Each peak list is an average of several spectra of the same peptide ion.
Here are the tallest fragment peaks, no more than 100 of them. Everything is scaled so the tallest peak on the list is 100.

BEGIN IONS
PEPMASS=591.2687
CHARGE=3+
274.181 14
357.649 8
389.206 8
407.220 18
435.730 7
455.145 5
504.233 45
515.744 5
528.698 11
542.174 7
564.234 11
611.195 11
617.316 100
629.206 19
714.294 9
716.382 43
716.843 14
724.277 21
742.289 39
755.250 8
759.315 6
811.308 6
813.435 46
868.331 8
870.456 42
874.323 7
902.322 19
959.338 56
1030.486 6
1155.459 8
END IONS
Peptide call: SDDHSSLC[+57.0215]GPVIDDVR
Conf.: confident, 99%
Chemical formula: C71H114N22O29S; Calculated mass: 1770.7843 Da; Intensity explained: 90%; Residues whose order the peaks leave open: S1-H4, V15-R16
Assignments:
274.181,y2
389.206,y3
407.220,y7^2+
435.730,y8^2+
455.145,b4
504.233,y4
515.744,y9^2+
528.698,b10^2+
542.174,b5
611.195,b6-H2O
617.316,y5
629.206,b6
714.294,a7
716.382,y6
724.277,b7-H2O
742.289,b7
813.435,y7
870.456,y8
874.323,a8
902.322,b8
959.338,b9
1030.486,y9
1155.459,b11

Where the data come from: The sample material stems from Zea mays. Tandem mass spectra were obtained by CID.